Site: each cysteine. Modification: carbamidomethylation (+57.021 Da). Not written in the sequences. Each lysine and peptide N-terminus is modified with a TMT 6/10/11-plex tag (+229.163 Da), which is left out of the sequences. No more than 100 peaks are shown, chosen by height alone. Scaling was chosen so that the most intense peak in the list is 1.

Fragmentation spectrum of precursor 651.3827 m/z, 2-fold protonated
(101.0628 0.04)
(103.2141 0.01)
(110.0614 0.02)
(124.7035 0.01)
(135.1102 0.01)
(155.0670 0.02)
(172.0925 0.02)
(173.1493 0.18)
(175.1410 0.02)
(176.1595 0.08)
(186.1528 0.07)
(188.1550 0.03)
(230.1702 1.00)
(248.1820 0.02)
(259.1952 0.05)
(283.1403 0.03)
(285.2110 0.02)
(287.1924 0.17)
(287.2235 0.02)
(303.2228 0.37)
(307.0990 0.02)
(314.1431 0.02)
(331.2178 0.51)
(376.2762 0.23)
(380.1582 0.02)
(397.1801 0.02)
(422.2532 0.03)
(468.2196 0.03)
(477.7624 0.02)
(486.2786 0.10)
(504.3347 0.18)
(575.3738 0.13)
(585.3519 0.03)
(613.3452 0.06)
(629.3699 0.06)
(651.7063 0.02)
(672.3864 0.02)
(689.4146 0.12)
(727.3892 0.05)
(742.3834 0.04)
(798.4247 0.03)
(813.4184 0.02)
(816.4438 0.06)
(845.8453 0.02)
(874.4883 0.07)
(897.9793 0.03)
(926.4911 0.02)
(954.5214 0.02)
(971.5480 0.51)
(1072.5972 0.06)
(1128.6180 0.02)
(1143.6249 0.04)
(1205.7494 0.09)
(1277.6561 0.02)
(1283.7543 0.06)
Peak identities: 376.2762 y1; 504.3347 y2; 575.3738 y3; 689.4146 y4; 874.4883 y6; 971.5480 y7; 486.2786 y7(2+); 331.2178 b1; 613.3452 b4; 727.3892 b5; 798.4247 b6; 926.4911 b7; 672.3864 y4-NH3; 954.5214 y7-NH3; 477.7624 y7-NH3(2+); 303.2228 a1; 585.3519 a4; 283.1403 PGQ internal; 397.1801 PGQN internal; 468.2196 PGQNA internal; 230.1702 whole tag
Ranked matches:
* TPGQNAQK, probability 99%
Molecular formula: C50[13C]8H98N14[15N]2O17
Calculated monoisotopic mass: 1300.7505 Da
Error: +0.3 ppm
Bonds covered: 6 of 7
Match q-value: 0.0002
From protein: Eukaryotic translation initiation factor 4 gamma 2 (EIF4G2, P78344)
Position in protein: 42-49
Order not fixed by the main ion series: G3-Q4

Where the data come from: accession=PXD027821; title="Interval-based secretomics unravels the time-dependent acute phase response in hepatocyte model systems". Species: Homo sapiens. Secretomes dried, processed by SP3, digested with trypsin/LysC, TMT-labelled, pooled, high-pH reversed-phase fractionated into 8 fractions; nanoLC C18 50 cm, DDA on Q Exactive Plus or Orbitrap Fusion Lumos. Sample conditions: material: secretome (cell culture supernatant). The sample was digested using trypsin.